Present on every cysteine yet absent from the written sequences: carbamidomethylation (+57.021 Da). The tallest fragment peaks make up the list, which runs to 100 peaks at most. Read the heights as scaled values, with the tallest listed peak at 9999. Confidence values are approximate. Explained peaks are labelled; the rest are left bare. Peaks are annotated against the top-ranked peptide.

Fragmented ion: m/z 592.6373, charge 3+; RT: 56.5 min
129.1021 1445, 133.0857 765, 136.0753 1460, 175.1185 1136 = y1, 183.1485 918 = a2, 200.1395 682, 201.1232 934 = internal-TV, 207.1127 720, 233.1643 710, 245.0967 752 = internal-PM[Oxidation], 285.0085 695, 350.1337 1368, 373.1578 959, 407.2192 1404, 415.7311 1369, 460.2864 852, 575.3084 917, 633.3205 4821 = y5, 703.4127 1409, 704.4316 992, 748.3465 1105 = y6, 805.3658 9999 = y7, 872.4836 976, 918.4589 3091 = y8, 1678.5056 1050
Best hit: PIKPM[Oxidation]QFLGDEETVR - more likely than not, 80%
Observed mass: 1774.890 Da

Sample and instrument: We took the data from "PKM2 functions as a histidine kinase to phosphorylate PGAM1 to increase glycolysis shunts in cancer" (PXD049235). Organism: Homo sapiens. Conditions of this sample: strain: A549; material: cells; extract: PGAM1 immunoprecipitate, in-gel digest. Enzymatic digestion was performed using trypsin. Spectra from Q Exactive HF, fragmentation method HCD.